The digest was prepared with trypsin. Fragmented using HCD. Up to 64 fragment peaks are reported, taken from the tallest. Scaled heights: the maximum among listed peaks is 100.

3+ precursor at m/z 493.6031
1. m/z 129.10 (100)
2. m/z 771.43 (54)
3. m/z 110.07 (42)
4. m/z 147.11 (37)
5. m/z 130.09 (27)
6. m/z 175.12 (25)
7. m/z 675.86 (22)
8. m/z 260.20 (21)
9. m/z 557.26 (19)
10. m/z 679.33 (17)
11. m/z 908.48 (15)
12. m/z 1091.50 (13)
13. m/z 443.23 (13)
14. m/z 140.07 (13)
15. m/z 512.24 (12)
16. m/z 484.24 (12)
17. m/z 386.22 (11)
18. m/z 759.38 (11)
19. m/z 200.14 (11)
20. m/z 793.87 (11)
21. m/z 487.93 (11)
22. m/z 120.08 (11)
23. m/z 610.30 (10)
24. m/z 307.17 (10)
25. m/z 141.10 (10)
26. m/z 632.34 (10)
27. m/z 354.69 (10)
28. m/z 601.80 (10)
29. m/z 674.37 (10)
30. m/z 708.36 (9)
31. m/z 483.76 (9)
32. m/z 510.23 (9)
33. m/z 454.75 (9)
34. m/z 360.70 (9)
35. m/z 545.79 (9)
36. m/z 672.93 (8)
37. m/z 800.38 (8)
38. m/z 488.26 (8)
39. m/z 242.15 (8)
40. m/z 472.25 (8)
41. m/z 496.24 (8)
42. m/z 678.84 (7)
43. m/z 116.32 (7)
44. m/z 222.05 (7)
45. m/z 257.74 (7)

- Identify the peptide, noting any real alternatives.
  {"KSGAQVHPEGVELK": "99%"}

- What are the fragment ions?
  110.07: imm(H); 129.10: y1-H2O; 130.09: y1-NH3; 147.11: y1; 260.20: y2; 354.69: b7^2+; 386.22: y7^2+; 454.75: y8^2+; 472.25: b5; 487.93: parent-NH3^3+; 545.79: b11^2+; 601.80: b12-NH3^2+; 610.30: b12^2+; 632.34: y12^2+; 674.37: y6; 675.86: y13^2+; 708.36: b7; 771.43: y7; 908.48: y8

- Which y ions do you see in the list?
  y1, y2, y6, y7, y8, y12 and y13.